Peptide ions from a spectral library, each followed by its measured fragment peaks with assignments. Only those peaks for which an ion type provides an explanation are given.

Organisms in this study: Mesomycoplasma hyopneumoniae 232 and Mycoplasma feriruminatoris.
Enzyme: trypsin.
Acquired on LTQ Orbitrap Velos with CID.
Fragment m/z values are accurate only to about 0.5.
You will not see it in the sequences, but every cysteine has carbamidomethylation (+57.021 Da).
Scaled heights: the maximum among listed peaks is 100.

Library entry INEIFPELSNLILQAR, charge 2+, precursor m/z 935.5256
1513.90;5 "y13" | 1401.95;16 "y12 isotope" | 1400.85;27 "y12" | 1271.81;2 "b11 isotope"
1270.78;2 "b11" | 1254.86;63 "y11 isotope" | 1253.82;100 "y11" | 1157.74;6 "b10"
1156.74;2 "y10" | 1043.71;2 "b9" | 1028.67;3 "y9 isotope" | 1027.77;8 "y9"
1026.59;2 "b9-17" | 956.71;2 "b8" | 828.53;3 "y7 isotope" | 827.70;6 "y7"
713.55;3 "y6" | 701.23;9 "y12^2" | 696.52;12 "b6-18 or y6-17" | 618.35;2 "b5 isotope"
617.40;5 "b5" | 600.31;10 "b5-17 or y5" | 589.37;3 "a5" | 582.49;3 "y5-18"
488.33;3 "y4 isotope" | 487.28;8 "y4" | 442.26;2 "a4" | 374.22;5 "y3"
358.17;2 "b3 isotope" | 357.03;14 "b3" | 340.26;4 "b3-17"
Estimated confidence: high, 99%

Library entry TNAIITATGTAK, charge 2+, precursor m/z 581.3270
947.53;7 "y10 isotope" | 946.52;21 "y10" | 876.49;11 "y9 isotope" | 875.50;24 "y9"
763.43;28 "y8 isotope" | 762.45;100 "y8" | 745.52;2 "y8-18 isotope" | 744.42;4 "y8-18"
686.46;1 "b7 isotope" | 685.44;2 "b7" | 668.41;2 "b7-17" | 667.42;2 "b7-18"
650.31;17 "y7 isotope" | 649.34;54 "y7" | 631.34;2 "y7-18" | 614.36;3 "b6"
596.33;3 "b6-18" | 549.34;4 "y6 isotope" | 548.30;15 "y6" | 514.36;2 "b5 isotope"
513.30;14 "b5" | 496.32;8 "b5-17" | 495.37;5 "b5-18" | 485.31;3 "a5"
478.27;3 "y5 isotope" | 477.24;10 "y5" | 401.31;2 "b4 isotope" | 400.19;25 "b4"
383.18;7 "b4-17" | 382.10;6 "b4-18" | 376.21;5 "y4" | 372.22;10 "a4"
287.11;32 "b3" | 269.08;3 "b3-18" | 216.04;18 "b2"
Estimated confidence: high, 99%

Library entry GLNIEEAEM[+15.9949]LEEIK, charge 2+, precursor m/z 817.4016
1488.69;25 "b13 isotope" | 1487.73;40 "b13" | 1375.62;12 "b12 isotope" | 1374.61;39 "b12"
1356.65;4 "b12-18" | 1350.71;8 "y11 isotope" | 1349.65;18 "y11" | 1246.62;17 "b11 isotope"
1245.60;55 "b11" | 1237.58;17 "y10 isotope" | 1236.57;100 "y10" | 1228.58;5 "b11-17"
1227.63;5 "b11-18" | 1219.77;4 "y10-18 isotope" | 1218.62;18 "y10-18" | 1117.65;12 "b10 isotope"
1116.53;35 "b10" | 1108.55;15 "y9 isotope" | 1107.53;93 "y9" | 1098.56;6 "b10-18"
1089.53;9 "y9-18" | 1004.47;7 "b9 isotope" | 1003.36;23 "b9" | 979.55;16 "y8 isotope"
978.55;79 "y8" | 908.42;10 "y7 isotope" | 907.45;68 "y7" | 889.43;11 "y7-18"
856.43;9 "b8" | 838.46;8 "b8-18" | 778.43;44 "y6" | 760.45;6 "y6-18"
732.40;8 "y12^2" | 727.42;8 "b7" | 710.38;16 "b7-17" | 709.37;13 "b7-18"
699.35;4 "a7" | 656.39;8 "b6" | 638.28;9 "b6-18" | 632.43;5 "y5 isotope"
631.45;22 "y5" | 527.34;10 "b5" | 519.28;5 "y4 isotope" | 518.27;45 "y4"
509.35;9 "b5-18" | 398.23;14 "b4" | 389.22;20 "y3" | 371.28;16 "y3-18"
370.24;15 "a4" | 285.12;9 "b3" | 260.18;7 "y2"
Estimated confidence: high, 99%

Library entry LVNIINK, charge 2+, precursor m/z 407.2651
701.40;2 "y6 isotope" | 700.44;5 "y6" | 602.37;18 "y5 isotope" | 601.35;100 "y5"
584.34;2 "y5-17" | 553.39;2 "b5" | 536.25;2 "b5-17" | 488.38;2 "y4 isotope"
487.31;8 "y4" | 441.29;2 "b4 isotope" | 440.25;5 "b4" | 375.24;3 "y3 isotope"
374.20;10 "y3" | 327.17;6 "b3" | 261.08;3 "y2" | 213.10;18 "b2"
185.10;25 "a2"
Estimated confidence: high, 99%

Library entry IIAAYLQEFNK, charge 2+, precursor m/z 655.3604
1196.70;2 "y10" | 1163.72;7 "b10" | 1084.58;26 "y9 isotope" | 1083.60;100 "y9"
1066.58;5 "y9-17" | 1050.68;5 "b9 isotope" | 1049.70;9 "b9" | 1013.66;7 "y8 isotope"
1012.63;24 "y8" | 942.59;13 "y7 isotope" | 941.52;41 "y7" | 924.47;3 "y7-17"
903.58;3 "b8 isotope" | 902.62;6 "b8" | 779.45;12 "y6 isotope" | 778.47;51 "y6"
774.53;3 "b7 isotope" | 773.53;12 "b7" | 761.46;4 "y6-17" | 666.41;6 "y5 isotope"
665.38;19 "y5" | 538.35;4 "y4 isotope" | 537.28;21 "y4" | 533.29;5 "b5 isotope"
532.32;27 "b5" | 519.38;6 "y4-18" | 504.43;8 "a5" | 408.24;10 "y3"
369.21;7 "b4" | 298.25;11 "b3" | 261.20;5 "y2" | 227.12;12 "b2"
199.13;9 "a2"
Estimated confidence: high, 99%

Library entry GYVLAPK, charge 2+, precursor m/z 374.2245
528.38;10 "y5 isotope" | 527.38;100 "y5" | 504.28;7 "b5" | 434.23;1 "b4 isotope"
433.24;9 "b4" | 429.31;3 "y4 isotope" | 428.34;62 "y4" | 405.28;2 "a4"
345.82;3 "y6^2" | 320.14;31 "b3" | 315.21;21 "y3" | 264.17;4 "y5^2"
244.15;7 "y2" | 221.07;33 "b2" | 193.08;43 "a2" | 147.10;1 "y1"
136.02;9 "Y immonium"
Estimated confidence: high, 99%